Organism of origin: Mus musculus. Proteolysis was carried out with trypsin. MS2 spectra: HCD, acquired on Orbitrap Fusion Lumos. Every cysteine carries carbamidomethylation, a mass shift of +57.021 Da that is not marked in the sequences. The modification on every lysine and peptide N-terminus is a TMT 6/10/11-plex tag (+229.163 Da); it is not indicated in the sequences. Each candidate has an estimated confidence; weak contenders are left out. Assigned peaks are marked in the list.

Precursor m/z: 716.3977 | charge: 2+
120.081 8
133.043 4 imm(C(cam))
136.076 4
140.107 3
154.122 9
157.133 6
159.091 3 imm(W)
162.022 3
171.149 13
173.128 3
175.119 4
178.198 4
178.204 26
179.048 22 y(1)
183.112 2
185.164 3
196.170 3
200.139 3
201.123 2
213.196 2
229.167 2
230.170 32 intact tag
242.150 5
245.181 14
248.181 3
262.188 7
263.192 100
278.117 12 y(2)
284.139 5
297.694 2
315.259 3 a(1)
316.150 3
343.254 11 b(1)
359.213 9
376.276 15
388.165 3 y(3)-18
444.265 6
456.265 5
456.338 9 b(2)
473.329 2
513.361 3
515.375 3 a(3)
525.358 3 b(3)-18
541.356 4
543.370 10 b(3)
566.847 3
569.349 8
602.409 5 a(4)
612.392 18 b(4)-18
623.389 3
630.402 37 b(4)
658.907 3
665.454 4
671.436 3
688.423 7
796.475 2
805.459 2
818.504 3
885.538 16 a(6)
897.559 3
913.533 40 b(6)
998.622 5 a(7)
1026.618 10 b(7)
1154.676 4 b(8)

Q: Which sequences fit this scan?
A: ILSSPWLQVC, very strong, 99%

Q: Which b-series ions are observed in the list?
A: b1, b2, b3, b4, b6, b7 and b8.

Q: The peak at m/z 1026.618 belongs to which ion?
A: Ion b(7) is the peak at m/z 1026.618: the first 7 residues (ILSSPWL), charge 1+.